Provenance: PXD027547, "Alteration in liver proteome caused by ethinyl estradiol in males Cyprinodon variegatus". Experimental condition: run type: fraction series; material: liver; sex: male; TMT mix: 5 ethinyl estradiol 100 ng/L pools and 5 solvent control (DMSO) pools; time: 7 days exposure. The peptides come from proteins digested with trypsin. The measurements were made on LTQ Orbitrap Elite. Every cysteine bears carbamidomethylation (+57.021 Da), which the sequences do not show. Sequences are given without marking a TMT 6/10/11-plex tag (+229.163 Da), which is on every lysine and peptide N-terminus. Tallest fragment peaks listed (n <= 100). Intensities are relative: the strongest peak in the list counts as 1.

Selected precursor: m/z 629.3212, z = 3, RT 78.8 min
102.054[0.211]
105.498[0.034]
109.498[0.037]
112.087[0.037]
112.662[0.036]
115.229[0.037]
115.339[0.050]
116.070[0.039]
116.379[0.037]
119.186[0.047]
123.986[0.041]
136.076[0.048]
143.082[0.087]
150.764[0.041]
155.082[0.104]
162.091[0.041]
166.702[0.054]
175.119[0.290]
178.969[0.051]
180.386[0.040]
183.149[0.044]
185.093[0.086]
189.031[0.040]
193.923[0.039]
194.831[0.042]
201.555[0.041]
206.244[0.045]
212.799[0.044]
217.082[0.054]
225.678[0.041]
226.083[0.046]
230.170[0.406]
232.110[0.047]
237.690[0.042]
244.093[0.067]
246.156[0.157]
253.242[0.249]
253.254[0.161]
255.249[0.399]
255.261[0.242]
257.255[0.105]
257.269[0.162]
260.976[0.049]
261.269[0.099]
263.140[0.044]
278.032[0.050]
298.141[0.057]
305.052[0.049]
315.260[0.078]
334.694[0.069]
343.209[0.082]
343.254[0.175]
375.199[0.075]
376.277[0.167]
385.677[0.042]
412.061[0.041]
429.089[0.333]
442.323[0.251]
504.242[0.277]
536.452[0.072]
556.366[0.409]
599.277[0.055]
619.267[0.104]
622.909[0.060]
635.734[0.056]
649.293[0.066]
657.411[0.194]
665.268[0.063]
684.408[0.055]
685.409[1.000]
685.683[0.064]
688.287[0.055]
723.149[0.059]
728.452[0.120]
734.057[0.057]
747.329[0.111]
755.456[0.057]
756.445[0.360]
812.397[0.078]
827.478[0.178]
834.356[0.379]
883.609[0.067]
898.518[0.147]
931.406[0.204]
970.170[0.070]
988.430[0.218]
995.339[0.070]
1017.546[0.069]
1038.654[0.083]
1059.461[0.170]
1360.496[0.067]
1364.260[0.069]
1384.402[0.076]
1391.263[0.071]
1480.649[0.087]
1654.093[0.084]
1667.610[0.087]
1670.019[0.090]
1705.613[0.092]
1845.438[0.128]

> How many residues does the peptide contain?
16 residues long.

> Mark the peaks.
b(4) at 685.409, b(3) at 556.366, intact tag at 230.170, y(7) at 834.356, b(5) at 756.445, y(1) at 175.119, y(4) at 504.242, b(2) at 442.323, y(9) at 988.430, immonium E at 102.054, y(8) at 931.406, a(4) at 657.411, b(6) at 827.478, b(1) at 343.254, y(10) at 1059.461, y(2) at 246.156, b(7) at 898.518, a(5) at 728.452, y(6) at 747.329, y(5) at 619.267, a(1) at 315.260, y(3) at 375.199, immonium R-NH3 at 112.087

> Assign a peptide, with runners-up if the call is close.
LVNEAAAGPSQDEEAR [almost certain, 99%]

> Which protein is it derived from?
Nucleoprotein TPR (A0A3Q2D6B6), residues 1382 to 1397.

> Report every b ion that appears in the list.
b1, b2, b3, b4, b5, b6 and b7.

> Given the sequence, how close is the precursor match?
Compared with the calculated m/z (629.3200), the error amounts to +2.0 ppm.